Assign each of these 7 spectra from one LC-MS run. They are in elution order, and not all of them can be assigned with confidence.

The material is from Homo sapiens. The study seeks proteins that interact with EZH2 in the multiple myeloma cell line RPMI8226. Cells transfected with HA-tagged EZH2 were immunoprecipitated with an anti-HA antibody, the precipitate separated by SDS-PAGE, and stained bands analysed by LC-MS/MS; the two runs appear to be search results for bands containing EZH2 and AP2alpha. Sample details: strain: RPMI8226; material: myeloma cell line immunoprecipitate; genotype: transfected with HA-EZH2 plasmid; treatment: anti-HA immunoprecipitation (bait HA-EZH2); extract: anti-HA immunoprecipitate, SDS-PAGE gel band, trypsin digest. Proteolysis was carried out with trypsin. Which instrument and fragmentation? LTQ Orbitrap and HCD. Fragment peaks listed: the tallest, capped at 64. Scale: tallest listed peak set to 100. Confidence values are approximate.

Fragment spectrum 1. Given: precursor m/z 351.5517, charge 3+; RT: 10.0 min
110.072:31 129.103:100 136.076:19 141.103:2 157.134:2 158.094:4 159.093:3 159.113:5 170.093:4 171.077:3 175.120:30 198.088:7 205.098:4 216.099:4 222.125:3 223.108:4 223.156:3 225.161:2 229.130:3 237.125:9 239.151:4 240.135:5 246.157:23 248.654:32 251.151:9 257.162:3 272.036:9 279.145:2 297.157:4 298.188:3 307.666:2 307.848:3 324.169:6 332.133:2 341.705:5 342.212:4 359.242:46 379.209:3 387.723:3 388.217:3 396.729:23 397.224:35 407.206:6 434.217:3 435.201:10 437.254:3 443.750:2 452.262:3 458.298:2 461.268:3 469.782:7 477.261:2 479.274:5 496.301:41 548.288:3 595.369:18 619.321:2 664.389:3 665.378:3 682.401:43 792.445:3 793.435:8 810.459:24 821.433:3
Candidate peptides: {"LKQSVHLAR at M+1": 0.99}
Theoretical neutral mass: 1050.6298 Da
Peak assignments: 110.07 immonium H, 158.09 y1-NH3, 175.12 y1, 198.09 QS-H2O internal, 216.10 QS internal, 223.16 HL-CO internal, 225.16 b2-NH3, 229.13 y2-NH3, 246.16 y2, 248.65 y4^2+, 251.15 HL internal, 257.16 KQ internal, 298.19 y5^2+, 324.17 SVH internal, 341.71 y6^2+, 342.21 y3-NH3, 359.24 y3, 396.73 y7-H2O^2+, 397.22 y7-NH3^2+, 437.25 SVHL internal, 461.27 y8-NH3^2+, 469.78 y8^2+, 479.27 y4-NH3, 496.30 y4, 595.37 y5, 664.39 y6-H2O, 665.38 y6-NH3, 682.40 y6, 792.45 y7-H2O, 793.44 y7-NH3, 810.46 y7

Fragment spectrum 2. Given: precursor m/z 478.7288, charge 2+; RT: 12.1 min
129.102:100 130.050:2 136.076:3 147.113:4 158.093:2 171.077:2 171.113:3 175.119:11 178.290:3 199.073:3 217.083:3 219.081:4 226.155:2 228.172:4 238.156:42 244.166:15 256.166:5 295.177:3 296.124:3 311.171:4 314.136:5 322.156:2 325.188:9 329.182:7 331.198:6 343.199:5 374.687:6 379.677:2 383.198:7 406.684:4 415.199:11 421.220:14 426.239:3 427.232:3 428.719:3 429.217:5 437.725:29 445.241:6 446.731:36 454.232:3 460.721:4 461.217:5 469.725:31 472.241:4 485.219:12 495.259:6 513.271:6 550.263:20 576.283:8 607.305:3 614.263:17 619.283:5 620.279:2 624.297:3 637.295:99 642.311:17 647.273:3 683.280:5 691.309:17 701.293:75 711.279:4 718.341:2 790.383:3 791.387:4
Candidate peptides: {"[Formyl]-VKSEYM[Oxidation]R": 0.90}
Theoretical neutral mass: 955.4433 Da
Error: -0.3 ppm
Peak assignments: 136.08 immonium Y, 158.09 y1-NH3, 175.12 y1, 228.17 a2, 238.16 b2-H2O, 256.17 b2, 322.16 y2, 325.19 b3-H2O, 343.20 b3, 383.20 y6-CH4SO^2+, 406.68 y6-NH3^2+, 415.20 y6^2+, 421.22 y3-CH4SO, 446.73 precursor-CH4SO^2+, 454.23 b4-H2O, 469.73 precursor-H2O^2+, 472.24 b4, 485.22 y3, 550.26 y4-CH4SO, 614.26 y4, 637.30 y5-CH4SO, 683.28 y5-H2O, 701.29 y5, 718.34 b6-CH4SO

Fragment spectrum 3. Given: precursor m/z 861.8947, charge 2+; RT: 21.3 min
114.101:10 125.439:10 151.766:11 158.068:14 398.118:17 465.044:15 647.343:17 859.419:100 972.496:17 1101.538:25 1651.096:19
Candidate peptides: {"ASTNTM[Oxidation]ELPDTN[Deamidated]GAGVK": 0.80, "something unlisted": 0.20}
Peak assignments: 647.34 y7, 859.42 y9, 972.50 y10, 1101.54 y11

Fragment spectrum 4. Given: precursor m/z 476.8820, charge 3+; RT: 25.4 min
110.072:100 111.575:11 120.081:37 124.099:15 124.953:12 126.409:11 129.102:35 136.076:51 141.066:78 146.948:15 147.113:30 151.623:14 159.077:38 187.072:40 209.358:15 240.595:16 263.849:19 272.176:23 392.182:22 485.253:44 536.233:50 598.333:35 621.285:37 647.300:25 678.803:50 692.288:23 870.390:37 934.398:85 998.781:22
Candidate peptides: {"ADGLHSEFM[Oxidation]NYK at M+1": 0.85, "something unlisted": 0.15}
Theoretical neutral mass: 1426.6187 Da
Peak assignments: 110.07 immonium H, 120.08 immonium F, 129.10 y1-H2O, 136.08 immonium Y, 147.11 y1, 159.08 a2, 187.07 b2, 536.23 y8^2+, 621.29 y10^2+, 678.80 y11^2+, 934.40 y7

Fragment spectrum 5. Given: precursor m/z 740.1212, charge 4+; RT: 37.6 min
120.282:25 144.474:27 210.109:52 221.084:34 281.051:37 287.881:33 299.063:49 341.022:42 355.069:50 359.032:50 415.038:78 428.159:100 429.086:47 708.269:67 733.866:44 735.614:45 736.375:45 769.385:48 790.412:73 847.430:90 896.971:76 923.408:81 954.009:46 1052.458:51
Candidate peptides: {"GRLPN[Deamidated]NSSRPSTPTINVLESKDTDSDR": 0.40, "GRLPNN[Deamidated]SSRPSTPTINVLESKDTDSDR": 0.40, "something unlisted": 0.20}
Peak assignments under the best match: 708.27 y6, 733.87 b14^2+, 735.61 precursor-H2O^4+, 790.41 b15^2+, 847.43 b16^2+, 896.97 b17^2+, 923.41 y8, 1052.46 y9

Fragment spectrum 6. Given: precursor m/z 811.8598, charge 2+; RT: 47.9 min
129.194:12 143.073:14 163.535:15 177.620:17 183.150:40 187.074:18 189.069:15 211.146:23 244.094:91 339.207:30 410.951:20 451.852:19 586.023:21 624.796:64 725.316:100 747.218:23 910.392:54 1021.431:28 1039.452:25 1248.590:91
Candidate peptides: {"DAGMPIQGQPC[Propionamide]FC[Carbamidomethyl]K": 0.40, "something unlisted": 0.60}
Peak assignments: 183.15 PI-CO internal, 187.07 b2, 189.07 GM internal, 211.15 PI internal, 244.09 b3, 339.21 PIQ internal, 624.80 y10^2+, 725.32 y5, 910.39 y7, 1021.43 y8-NH3, 1248.59 y10

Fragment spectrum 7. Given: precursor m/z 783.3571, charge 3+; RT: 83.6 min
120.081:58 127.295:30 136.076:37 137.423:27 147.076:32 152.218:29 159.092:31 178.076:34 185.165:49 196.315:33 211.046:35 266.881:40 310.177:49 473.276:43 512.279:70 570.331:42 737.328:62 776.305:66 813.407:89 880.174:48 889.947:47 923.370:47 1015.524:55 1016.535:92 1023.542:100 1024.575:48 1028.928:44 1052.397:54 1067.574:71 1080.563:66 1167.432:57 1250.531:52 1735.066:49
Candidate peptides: {"GR[Methyl]DDC[Carbamidomethyl]GTFEDTGPLLQFDYK": 0.20, "GRD[Methyl]DC[Carbamidomethyl]GTFEDTGPLLQFDYK": 0.10, "GRDD[Methyl]C[Carbamidomethyl]GTFEDTGPLLQFDYK": 0.10, "something unlisted": 0.60}
Peak assignments under the best match: 120.08 immonium F, 136.08 immonium Y, 147.08 y2-NH3^2+, 310.18 y2, 512.28 y8^2+, 776.31 b7, 813.41 y6, 923.37 b8, 1023.54 y8, 1052.40 b9, 1080.56 y9, 1167.43 b10